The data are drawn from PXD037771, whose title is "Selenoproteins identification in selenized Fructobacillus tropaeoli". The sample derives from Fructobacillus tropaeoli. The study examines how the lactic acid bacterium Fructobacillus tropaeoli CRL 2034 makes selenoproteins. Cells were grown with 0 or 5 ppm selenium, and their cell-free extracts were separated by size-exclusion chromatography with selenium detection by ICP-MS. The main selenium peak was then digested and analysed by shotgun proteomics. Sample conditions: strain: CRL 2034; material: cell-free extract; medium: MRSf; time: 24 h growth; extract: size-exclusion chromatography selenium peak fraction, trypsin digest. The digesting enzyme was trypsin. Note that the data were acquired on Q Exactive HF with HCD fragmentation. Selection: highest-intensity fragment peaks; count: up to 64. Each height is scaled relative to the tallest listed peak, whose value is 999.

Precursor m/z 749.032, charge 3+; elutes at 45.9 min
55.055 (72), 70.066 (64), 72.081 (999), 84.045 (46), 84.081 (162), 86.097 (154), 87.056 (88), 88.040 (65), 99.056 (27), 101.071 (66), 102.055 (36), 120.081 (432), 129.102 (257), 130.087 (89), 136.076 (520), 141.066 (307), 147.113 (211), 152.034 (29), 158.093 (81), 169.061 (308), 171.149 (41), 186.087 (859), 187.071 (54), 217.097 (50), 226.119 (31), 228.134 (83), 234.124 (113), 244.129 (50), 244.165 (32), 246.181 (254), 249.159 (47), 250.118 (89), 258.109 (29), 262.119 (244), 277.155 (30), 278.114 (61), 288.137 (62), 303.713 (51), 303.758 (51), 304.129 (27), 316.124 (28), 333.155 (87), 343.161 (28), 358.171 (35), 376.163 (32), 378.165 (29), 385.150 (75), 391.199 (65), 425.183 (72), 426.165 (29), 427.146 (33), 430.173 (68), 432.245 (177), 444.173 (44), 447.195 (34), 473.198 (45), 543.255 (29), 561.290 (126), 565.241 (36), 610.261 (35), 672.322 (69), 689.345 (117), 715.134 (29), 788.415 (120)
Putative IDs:
* ANFNYLNDKDYVVQEGEVK 0.99
Modifications: none
Chemical formula: C100H149N25O34
Cleavages seen: 10 of 18
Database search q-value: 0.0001
Observed mass: 2244.074 Da
Fragment matches: y1 at 147.113; y2 at 246.181; y4 at 432.245; y5 at 561.290; y6 at 689.345; y7 at 788.415; b2 at 186.087; b3 at 333.155; b4 at 447.195; b5 at 610.261; y1-H2O at 129.102; y1-NH3 at 130.087; y6-NH3 at 672.322; b2-NH3 at 169.061; b4-NH3 at 430.173; a2 at 158.093; int EG at 187.071; int LN at 228.134; int NF-CO at 234.124; int DK at 244.129; int YL-CO at 249.159; int NY-CO at 250.118; int QE at 258.109; int NF at 262.119; int YL at 277.155; int NY at 278.114; int LND at 343.161; int NDK at 358.171; int NFN at 376.163; int DYV at 378.165; int NYL at 391.199; int FNY at 425.183; int QEGE at 444.173; int NDKD at 473.198; Imm-V at 72.081; Imm-E-H2O at 84.045; Imm-K-NH3 at 84.081; Imm-L/I at 86.097; Imm-N at 87.056; Imm-D at 88.040; Imm-Q at 101.071; Imm-E at 102.055; Imm-F at 120.081; Imm-Y at 136.076